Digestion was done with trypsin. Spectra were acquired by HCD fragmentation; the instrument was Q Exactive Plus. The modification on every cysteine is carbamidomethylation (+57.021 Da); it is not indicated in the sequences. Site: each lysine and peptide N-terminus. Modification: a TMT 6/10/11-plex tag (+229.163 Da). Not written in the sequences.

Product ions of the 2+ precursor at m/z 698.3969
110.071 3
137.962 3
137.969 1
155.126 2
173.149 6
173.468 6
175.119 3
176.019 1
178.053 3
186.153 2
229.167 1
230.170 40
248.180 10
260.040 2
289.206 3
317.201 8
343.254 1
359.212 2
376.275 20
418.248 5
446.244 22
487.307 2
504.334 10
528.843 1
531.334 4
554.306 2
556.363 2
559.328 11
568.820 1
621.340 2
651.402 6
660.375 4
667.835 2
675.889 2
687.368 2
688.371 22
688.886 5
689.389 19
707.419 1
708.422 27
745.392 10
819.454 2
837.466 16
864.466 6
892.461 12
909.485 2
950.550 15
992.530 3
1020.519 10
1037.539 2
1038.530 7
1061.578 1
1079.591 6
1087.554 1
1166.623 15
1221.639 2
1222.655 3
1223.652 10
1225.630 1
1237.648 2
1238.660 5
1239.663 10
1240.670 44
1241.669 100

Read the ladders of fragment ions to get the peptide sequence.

The precursor has m/z 698.3969 and charge 2+, which gives a neutral mass of 1394.779 Da.

y ladder from the C-terminus, baseline water + proton = 19.018:
y1 376.275: +357.257 = K(+229.16)
y2 504.334: +128.059 = Q
y3 651.402: +147.068 = F
y4 708.422: +57.020 = G
y5 837.466: +129.044 = E
y6 950.550: +113.084 = L/I
y7 1079.591: +129.041 = E
MH+ - last y ion: 316.20 = S with the terminal +229.16

b ladder, starting at 1.007 for a proton, read from the N-terminus:
b1 317.201: +316.194 = S with the terminal +229.16
b2 446.244: +129.043 = E
b3 559.328: +113.084 = L/I
b4 688.371: +129.043 = E
b5 745.392: +57.021 = G
b6 892.461: +147.069 = F
b7 1020.519: +128.058 = Q
End of the b ladder to MH+ - H2O: 357.26 = K(+229.16)

The assignment is SELEGFQK, and calculation gives its mass as 1394.781 Da. The ladders do not distinguish L from I.

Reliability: 0.99
Annotation:
| m/z | ion |
|---|---|
| 230.170 | whole tag |
| 708.422 | y(4) |
| 688.371 | b(4) |
| 446.244 | b(2) |
| 376.275 | y(1) |
| 689.389 | prec-H2O++ |
| 837.466 | y(5) |
| 950.550 | y(6) |
| 892.461 | b(6) |
| 559.328 | b(3) |
| 1020.519 | b(7) |
| 504.334 | y(2) |
| 745.392 | b(5) |
| 317.201 | b(1) |
| 1079.591 | y(7) |
| 864.466 | a(6) |
| 651.402 | y(3) |
| 418.248 | a(2) |
| 660.375 | a(4) |
| 531.334 | a(3) |
| 289.206 | a(1) |
| 992.530 | a(7) |
| 819.454 | y(5)-H2O |
| 487.307 | y(2)-NH3 |
| 1061.578 | y(7)-H2O |